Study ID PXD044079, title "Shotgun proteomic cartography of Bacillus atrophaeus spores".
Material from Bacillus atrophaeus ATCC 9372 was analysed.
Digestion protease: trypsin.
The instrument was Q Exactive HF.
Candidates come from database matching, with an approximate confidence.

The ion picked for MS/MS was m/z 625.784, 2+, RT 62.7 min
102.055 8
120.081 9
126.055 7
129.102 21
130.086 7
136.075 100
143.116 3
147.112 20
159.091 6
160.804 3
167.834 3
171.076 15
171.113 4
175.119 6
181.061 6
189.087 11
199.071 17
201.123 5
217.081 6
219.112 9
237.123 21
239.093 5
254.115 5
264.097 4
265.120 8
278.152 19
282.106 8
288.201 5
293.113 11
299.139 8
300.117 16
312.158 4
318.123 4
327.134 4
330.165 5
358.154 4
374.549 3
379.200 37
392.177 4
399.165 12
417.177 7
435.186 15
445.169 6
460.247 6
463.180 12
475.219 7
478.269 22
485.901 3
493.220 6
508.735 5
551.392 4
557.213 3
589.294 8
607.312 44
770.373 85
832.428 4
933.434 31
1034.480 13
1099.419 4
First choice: ESTYYEVTMK
Assignment confidence: 99%
Mods: none | Elemental formula: C55H83N11O20S | Monoisotopic mass: 1249.5537 Da | Cleavages seen: 8 of 9 | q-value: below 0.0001 | Protein match: Spore copper-dependent laccase (Outer coat) (BATR1942_00660, A0ABN3Z8T9) | Measured neutral mass: 1249.553 Da | Residues the ladder does not order: E1-S2
Fragment matches:
a1 102.055
y1-H2O 129.102
y1-NH3 130.086
immonium Y 136.075
y1 147.112
a2 189.087
b2-H2O 199.071
internal-VT 201.123
b2 217.081
y2 278.152
internal-YE 293.113
internal-YY-CO 299.139
b3-H2O 300.117
internal-YY 327.134
internal-EVT 330.165
y3 379.200
internal-YEV 392.177
b4-H2O 463.180
y4 478.269
y8-H2O²⁺ 508.735
y5-H2O 589.294
y5 607.312
y6 770.373
y7 933.434
y8 1034.480